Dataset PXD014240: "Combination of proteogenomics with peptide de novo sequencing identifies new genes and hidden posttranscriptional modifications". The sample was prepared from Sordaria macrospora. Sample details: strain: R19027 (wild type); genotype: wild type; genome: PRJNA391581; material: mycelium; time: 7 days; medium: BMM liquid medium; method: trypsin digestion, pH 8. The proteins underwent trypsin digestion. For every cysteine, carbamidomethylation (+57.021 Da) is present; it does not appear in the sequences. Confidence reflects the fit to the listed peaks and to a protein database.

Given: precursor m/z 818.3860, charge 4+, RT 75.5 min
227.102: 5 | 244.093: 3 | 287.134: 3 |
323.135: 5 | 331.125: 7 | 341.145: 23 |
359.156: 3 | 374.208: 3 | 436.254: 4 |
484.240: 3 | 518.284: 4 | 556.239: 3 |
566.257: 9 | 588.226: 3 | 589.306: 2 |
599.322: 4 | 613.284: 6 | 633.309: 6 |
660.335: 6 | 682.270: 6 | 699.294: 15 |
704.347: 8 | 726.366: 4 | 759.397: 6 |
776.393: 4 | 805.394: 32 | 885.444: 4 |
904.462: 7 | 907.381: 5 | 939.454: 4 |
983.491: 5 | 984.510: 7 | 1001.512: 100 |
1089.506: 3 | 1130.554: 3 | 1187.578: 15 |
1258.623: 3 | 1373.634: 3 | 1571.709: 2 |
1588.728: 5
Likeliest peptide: [+42.0106]-TTNPNEPGAPLYSQAVSQDAGEPVTADEIEK, 90%
PTMs: acetylation on the N-terminus; Elemental formula: C139H216N36O55; Precursor error: -1.9 ppm; Intensity explained: 86%; Bonds covered: 13 of 30; Protein's organism: Sordaria macrospora; Measured neutral mass: 3269.515 Da; Order taken from the database: T1-N3, P4-E6, P7-V16, S17-Q18, E28-K31
Identified fragments: 227.102 b2-H2O, 244.093 int(NE), 287.134 int(SQA), 331.125 int(SQD), 341.145 b3-H2O, 359.156 b3, 374.208 int(PLY), 436.254 int(PGAPL), 484.240 int(PVTAD), 518.284 y4, 566.257 int(PNEPGA), 599.322 int(PGAPLY), 613.284 int(PVTADE), 633.309 y5, 660.335 int(PLYSQA), 682.270 b6-NH3, 699.294 b6, 704.347 y6, 805.394 y7, 904.462 y8, 907.381 b9-NH3, 1001.512 y9, 1130.554 y10, 1187.578 y11, 1258.623 y12, 1373.634 y13, 1571.709 y15-NH3, 1588.728 y15